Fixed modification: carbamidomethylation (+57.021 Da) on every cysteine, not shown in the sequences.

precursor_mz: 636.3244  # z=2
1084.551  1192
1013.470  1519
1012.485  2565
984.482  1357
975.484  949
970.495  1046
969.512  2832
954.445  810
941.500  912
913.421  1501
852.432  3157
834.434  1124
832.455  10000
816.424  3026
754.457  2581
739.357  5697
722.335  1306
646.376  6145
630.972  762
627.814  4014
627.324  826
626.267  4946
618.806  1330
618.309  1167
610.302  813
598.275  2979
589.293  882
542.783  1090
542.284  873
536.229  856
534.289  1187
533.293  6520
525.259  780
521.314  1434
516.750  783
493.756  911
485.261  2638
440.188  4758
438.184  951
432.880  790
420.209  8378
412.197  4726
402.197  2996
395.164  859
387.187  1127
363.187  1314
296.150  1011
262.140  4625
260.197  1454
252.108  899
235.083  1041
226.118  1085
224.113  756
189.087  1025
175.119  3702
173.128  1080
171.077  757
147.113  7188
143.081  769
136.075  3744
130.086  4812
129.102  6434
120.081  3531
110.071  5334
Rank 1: STNHWLIGTDK
Match confidence: 99%
Alternatives: none
Molecular formula: C56H86N16O18
Measured neutral mass: 1270.634 Da
Peak annotations: y7 = 832.455; y4 = 420.209; y1 = 147.113; y5 = 533.293; y1-H2O = 129.102; y6 = 646.376; b6 = 739.357; imm(H) = 110.071; b5 = 626.267; y1-NH3 = 130.086; b4 = 440.188; a4 = 412.197; y2 = 262.140; precursor-NH3^2 = 627.814; b7 = 852.432; y4-H2O = 402.197; a5 = 598.275; y8 = 969.512; y8^2 = 485.261; y3 = 363.187; internal IGTD = 387.187; y9^2 13C = 542.783; b2 = 189.087; internal NH = 252.108; y9^2 = 542.284; b2-H2O = 171.077; internal NH-CO = 224.113

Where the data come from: Sampled organism(s): Homo sapiens. Peptide fragmentation: HCD.